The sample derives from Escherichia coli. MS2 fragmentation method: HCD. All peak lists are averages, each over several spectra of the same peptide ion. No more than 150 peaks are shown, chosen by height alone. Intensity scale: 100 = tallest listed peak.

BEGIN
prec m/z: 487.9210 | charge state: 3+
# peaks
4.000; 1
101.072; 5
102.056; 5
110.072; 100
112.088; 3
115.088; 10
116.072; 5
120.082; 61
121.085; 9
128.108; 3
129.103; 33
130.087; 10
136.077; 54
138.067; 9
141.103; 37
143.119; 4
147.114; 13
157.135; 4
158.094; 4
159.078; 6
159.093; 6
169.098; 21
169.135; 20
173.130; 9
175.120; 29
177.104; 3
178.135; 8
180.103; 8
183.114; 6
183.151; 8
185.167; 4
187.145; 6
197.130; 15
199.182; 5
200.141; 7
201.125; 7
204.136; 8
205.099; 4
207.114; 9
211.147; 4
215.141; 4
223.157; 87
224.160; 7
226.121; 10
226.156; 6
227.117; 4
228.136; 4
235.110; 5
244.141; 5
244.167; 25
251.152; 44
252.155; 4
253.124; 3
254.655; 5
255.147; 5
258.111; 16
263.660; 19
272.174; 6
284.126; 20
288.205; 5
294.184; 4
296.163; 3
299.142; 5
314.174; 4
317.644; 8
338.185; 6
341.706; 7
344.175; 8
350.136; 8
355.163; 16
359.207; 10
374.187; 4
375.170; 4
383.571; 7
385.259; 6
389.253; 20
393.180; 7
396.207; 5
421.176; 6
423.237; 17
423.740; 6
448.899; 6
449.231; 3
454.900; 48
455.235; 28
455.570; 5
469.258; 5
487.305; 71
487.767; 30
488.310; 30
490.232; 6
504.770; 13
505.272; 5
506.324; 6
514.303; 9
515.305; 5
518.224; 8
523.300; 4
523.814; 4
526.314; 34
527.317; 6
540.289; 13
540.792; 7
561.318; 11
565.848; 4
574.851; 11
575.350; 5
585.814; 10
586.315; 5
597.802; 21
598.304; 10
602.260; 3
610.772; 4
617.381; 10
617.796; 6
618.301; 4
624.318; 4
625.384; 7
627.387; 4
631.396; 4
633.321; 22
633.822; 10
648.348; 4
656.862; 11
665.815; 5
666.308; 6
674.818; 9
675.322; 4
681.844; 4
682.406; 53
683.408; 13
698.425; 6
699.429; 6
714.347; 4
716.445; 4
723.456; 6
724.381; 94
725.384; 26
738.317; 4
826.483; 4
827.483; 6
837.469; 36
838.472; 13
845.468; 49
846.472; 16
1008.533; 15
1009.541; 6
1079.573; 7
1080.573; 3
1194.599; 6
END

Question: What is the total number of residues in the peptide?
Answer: The peptide is 13 residues long.

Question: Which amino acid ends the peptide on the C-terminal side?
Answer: That is arginine (R).

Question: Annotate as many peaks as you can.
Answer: immonium H at 110.072, immonium R-NH3 at 112.088, immonium Y at 136.077, y1-NH3 at 158.094, a2 at 169.135, y1 at 175.120, b2 at 197.130, y4-H2O²⁺ at 254.655, y4-NH3²⁺ at 255.147, int. ADA at 258.111, y4²⁺ at 263.660, int. PAD at 284.126, y2 at 288.205, int. VHT at 338.185, y6²⁺ at 341.706, int. DAY at 350.136, int. PADA at 355.163, y3 at 389.253, int. ADAY at 421.176, y7²⁺ at 423.237, y7²⁺ M+1 at 423.740, y12³⁺ at 454.900, y12³⁺ M+1 at 455.235, y12³⁺ M+2 at 455.570, y8²⁺ at 504.770, y8²⁺ M+1 at 505.272, int. PADAY at 518.224, y4 at 526.314, y4 M+1 at 527.317, y9²⁺ at 540.289, y9²⁺ M+1 at 540.792, y10²⁺ at 597.802, y10²⁺ M+1 at 598.304, y11-H2O²⁺ at 624.318, y5 at 625.384, y11²⁺ at 633.321, y11²⁺ M+1 at 633.822, y12²⁺ at 681.844, y6 at 682.406, y6 M+1 at 683.408, y7 at 845.468, y7 M+1 at 846.472, y8 at 1008.533, y8 M+1 at 1009.541, y9 at 1079.573, y9 M+1 at 1080.573, y10 at 1194.599

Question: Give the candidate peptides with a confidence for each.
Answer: VPADAYYGVHTLR
ID confidence: 99%
Competing matches: none